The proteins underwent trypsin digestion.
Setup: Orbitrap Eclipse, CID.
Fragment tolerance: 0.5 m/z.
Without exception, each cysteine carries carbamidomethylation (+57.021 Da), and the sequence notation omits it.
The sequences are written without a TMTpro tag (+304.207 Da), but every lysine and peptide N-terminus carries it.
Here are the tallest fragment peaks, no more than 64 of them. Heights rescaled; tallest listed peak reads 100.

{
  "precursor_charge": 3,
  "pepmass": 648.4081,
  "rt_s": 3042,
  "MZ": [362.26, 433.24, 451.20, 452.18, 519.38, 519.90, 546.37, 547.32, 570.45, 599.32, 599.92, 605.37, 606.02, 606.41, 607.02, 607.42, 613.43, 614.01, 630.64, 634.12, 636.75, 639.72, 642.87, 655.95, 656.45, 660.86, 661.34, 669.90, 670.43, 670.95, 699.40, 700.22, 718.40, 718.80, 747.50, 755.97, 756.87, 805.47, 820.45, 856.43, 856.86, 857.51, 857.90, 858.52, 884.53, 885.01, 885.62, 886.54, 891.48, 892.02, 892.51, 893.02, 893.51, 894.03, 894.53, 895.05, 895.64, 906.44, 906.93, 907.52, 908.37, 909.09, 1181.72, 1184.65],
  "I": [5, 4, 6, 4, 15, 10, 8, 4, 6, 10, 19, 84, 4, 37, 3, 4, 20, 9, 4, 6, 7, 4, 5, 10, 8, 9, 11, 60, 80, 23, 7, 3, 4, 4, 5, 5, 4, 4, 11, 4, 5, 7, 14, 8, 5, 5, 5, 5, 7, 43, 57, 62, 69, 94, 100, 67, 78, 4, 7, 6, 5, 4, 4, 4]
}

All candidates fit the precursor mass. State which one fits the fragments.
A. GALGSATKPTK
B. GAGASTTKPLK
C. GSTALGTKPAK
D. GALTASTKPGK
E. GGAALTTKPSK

The peptide is GALTASTKPGK (D). Matched b and y ions per candidate: 7 for A, 6 for B, 5 for C, 13 for D and 2 for E.

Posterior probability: 99%
Identified fragments:
y1 +K	451.20
y3 +PG	605.37
y4^2+ +K	519.38
y6^2+ +ST	613.43
y8^2+ +TA	699.40
y9^2+ +L	755.97
b1 +G	362.26
b3 +AL	546.37
b6 +TAS	805.47
b7 +T	906.44
b8^2+ +K	669.90
b8-H2O^2+	660.86